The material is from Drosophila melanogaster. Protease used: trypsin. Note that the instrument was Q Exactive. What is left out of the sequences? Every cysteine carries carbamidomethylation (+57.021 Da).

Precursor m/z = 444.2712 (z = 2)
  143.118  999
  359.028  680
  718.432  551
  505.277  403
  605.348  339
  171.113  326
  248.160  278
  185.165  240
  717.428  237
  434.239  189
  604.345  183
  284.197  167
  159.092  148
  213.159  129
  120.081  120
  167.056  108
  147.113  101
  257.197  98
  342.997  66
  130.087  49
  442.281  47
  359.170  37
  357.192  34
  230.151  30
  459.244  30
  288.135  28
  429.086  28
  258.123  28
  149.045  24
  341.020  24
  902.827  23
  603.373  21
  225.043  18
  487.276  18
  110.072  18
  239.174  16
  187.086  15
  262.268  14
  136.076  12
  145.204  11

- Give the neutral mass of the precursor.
  Take the m/z, subtract 1.00728, multiply what remains by 2, and you get 886.528 Da.

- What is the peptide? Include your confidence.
  1. GILVAWTK (0.99)

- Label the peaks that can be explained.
  y1 (147.113), y2 (248.160), y3 (434.239), y4 (505.277), y5 (604.345), y6 (717.428), b2 (171.113), b3 (284.197), y1-17 (130.087), y2-18 (230.151), a2 (143.118), LV-28 internal (185.165), LV internal (213.159), AW internal (258.123), WT internal (288.135), VAW internal (357.192), AWT internal (359.170), immonium W (159.092)

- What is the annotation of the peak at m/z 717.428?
  The identity of the m/z 717.428 peak is y6: the last 6 residues (LVAWTK), charge 1+.

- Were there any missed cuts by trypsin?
  Missed sites: 0.

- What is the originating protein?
  Hexokinase type 2 (Hex-t2, Q9NFT7), residues 184 to 191 (shared; other genes: 1).